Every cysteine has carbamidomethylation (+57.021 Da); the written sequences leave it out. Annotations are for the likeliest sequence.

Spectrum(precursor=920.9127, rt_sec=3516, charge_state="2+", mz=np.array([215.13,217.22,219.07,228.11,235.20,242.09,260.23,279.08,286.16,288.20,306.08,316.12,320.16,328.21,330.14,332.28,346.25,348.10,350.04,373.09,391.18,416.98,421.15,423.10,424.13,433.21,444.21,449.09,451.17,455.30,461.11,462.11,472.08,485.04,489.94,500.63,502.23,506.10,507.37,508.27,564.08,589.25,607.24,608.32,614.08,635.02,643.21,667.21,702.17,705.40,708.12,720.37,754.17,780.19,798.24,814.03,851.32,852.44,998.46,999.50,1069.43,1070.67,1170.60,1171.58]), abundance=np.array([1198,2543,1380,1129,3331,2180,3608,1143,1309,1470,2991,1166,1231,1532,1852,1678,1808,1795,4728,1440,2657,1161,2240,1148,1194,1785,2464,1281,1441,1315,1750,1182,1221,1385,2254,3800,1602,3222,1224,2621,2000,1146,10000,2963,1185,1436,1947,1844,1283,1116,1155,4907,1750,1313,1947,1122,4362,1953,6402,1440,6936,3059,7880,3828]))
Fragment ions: 242.09 y2-H2O, 260.23 y2, 288.20 b3-H2O, 306.08 b3, 373.09 y3-H2O, 391.18 y3, 506.10 y4, 508.27 b5, 589.25 y5-H2O, 607.24 y5, 608.32 y5 M+1, 643.21 a6, 720.37 y6, 754.17 b7-H2O, 851.32 y7, 852.44 y7 M+1, 998.46 y8, 999.50 y8 M+1, 1069.43 y9, 1170.60 y10, 1171.58 y10 M+1
Call: SAM(ox)SDYTAFMITDMLK
Confidence in the match: almost certain
Not ruled out: nothing close
PTMs: oxidation on M3; Molecular formula: C79H125N17O27S3; Theoretical neutral mass: 1839.8093 Da; Bond coverage: 11 of 15; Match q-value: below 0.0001; Protein match: Penicillin-binding protein 1A/1B (ponA, P39793); Location: 537-552; Organism: Bacillus subtilis; Residues the ladder does not order: S1-M3, S4-D5, L15-K16

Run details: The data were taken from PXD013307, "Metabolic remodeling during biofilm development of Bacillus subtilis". Source organism: Bacillus subtilis subsp. subtilis NCIB 3610 = ATCC 6051 = DSM 10. The sample: strain: NCIB 3610; material: pellicle biofilm cells; time: 32 h. The protease here was trypsin. Ion dissociation was performed by HCD. The fragment scans are low resolution (about ±0.5 m/z).